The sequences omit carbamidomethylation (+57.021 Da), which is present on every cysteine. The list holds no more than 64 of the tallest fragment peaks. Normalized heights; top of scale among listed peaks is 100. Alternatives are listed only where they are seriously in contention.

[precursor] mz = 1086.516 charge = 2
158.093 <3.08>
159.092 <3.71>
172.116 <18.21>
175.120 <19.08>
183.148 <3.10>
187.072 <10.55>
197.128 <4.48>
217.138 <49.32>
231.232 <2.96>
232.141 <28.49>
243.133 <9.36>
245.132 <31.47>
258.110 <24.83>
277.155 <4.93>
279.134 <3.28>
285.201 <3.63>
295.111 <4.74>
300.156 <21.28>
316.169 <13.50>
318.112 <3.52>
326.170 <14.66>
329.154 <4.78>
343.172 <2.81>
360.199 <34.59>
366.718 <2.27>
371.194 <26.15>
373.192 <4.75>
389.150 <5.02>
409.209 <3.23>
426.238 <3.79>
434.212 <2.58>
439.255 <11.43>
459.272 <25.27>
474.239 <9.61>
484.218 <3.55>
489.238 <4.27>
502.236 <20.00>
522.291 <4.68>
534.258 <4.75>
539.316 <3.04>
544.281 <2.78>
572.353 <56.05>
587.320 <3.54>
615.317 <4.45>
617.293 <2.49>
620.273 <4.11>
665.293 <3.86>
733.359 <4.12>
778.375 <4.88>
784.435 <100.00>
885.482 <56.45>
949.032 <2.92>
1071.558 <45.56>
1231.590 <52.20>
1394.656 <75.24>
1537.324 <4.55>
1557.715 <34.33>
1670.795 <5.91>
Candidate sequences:
1. MLAGELYYCWTPDLVQGR: near certain, 99%
Mods: only the fixed ones
Share of listed intensity explained: 87%
Bonds covered: 15 of 17
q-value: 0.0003
Protein match: Maltose/galactoside acetyltransferase domain-containing protein (SMACR_08658, A0A8S8ZKL0)
Species: Sordaria macrospora
Order not fixed by the main ion series: M1-L2, P12-D13
Fragment matches:
158.093 <3.08> [y1-NH3]
159.092 <3.71> [immonium W]
172.116 <18.21> [none]
175.120 <19.08> [y1]
183.148 <3.10> [none]
187.072 <10.55> [int. GE]
197.128 <4.48> [none]
217.138 <49.32> [a2]
231.232 <2.96> [none]
232.141 <28.49> [y2]
243.133 <9.36> [int. EL]
245.132 <31.47> [b2]
258.110 <24.83> [int. AGE]
277.155 <4.93> [int. LY]
279.134 <3.28> [none]
285.201 <3.63> [none]
295.111 <4.74> [none]
300.156 <21.28> [int. GEL]
316.169 <13.50> [b3]
318.112 <3.52> [none]
326.170 <14.66> [int. PDL]
329.154 <4.78> [none]
343.172 <2.81> [y3-NH3]
360.199 <34.59> [y3]
366.718 <2.27> [none]
371.194 <26.15> [int. LAGE]
373.192 <4.75> [b4]
389.150 <5.02> [none]
409.209 <3.23> [none]
426.238 <3.79> [none]
434.212 <2.58> [none]
439.255 <11.43> [none]
459.272 <25.27> [y4]
474.239 <9.61> [a5]
484.218 <3.55> [b5-H2O]
489.238 <4.27> [none]
502.236 <20.00> [b5]
522.291 <4.68> [none]
534.258 <4.75> [none]
539.316 <3.04> [none]
544.281 <2.78> [none]
572.353 <56.05> [y5]
587.320 <3.54> [a6]
615.317 <4.45> [b6]
617.293 <2.49> [none]
620.273 <4.11> [none]
665.293 <3.86> [none]
733.359 <4.12> [none]
778.375 <4.88> [b7]
784.435 <100.00> [y7]
885.482 <56.45> [y8]
949.032 <2.92> [none]
1071.558 <45.56> [y9]
1231.590 <52.20> [y10]
1394.656 <75.24> [y11]
1537.324 <4.55> [none]
1557.715 <34.33> [y12]
1670.795 <5.91> [y13]

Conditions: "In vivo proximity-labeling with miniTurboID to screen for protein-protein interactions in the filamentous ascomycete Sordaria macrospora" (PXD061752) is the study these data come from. The sample was obtained from Sordaria macrospora. Proximity labeling (BioID) with a smaller miniTurboID biotin ligase was tested in the filamentous fungus Sordaria macrospora, using the STRIPAK interactor SCI1 as bait. Strains expressing SCI1-TurboID, SCI1-miniTurboID (complementing a sci1 deletion) or free TurboID (control) were grown in three biological replicates, and biotinylated proteins were enriched and identified by label-free LC-MS. Conditions of this sample: material: mycelium, biotin affinity-enriched proteins; medium: Biomalt maize medium. The protease here was trypsin. Spectra from Q Exactive HF. Charge deconvolution was applied to those fragments whose charge was readable.